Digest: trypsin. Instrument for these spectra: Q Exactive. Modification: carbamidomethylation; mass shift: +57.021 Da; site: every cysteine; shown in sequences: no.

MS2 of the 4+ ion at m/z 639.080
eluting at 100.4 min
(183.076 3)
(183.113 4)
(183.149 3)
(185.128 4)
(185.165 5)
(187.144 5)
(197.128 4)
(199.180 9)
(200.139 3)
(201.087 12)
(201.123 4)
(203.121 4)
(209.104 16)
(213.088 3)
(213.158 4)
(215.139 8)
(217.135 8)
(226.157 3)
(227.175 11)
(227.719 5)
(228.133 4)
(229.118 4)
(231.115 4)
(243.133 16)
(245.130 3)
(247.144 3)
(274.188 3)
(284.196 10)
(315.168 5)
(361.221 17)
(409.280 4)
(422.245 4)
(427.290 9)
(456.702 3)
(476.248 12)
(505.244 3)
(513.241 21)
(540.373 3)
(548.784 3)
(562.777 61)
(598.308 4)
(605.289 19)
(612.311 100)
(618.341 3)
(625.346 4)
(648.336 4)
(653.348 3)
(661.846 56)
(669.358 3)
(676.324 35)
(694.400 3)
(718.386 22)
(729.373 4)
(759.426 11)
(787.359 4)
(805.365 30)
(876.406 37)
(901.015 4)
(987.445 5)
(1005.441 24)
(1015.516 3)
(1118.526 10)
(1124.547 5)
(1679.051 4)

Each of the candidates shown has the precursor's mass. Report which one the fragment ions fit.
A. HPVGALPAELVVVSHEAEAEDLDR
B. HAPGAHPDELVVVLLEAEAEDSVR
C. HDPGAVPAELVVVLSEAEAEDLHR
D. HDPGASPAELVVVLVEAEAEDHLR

B fits best. The counts of b and y ions that match are 0 for A, 17 for B, 0 for C and 0 for D.

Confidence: 99%
Peak annotations:
612.311,b12++
562.777,b11++
661.846,b13++
876.406,y8
676.324,y6
805.365,y7
1005.441,y9
718.386,b14++
513.241,b10++
605.289,y5
361.221,y3
243.133,int(EL)
209.104,b2
476.248,y4
201.087,int(EA)
227.175,int(LL)
1118.526,y10
199.180,int(LL-CO)
215.139,int(EL-CO)
1124.547,b11
987.445,y9-H2O
185.165,int(LV-CO)
213.158,int(LV)
787.359,y7-H2O
456.702,b9++
183.076,int(EA-H2O)
274.188,y2
653.348,int(PDELVV)
213.088,int(PD)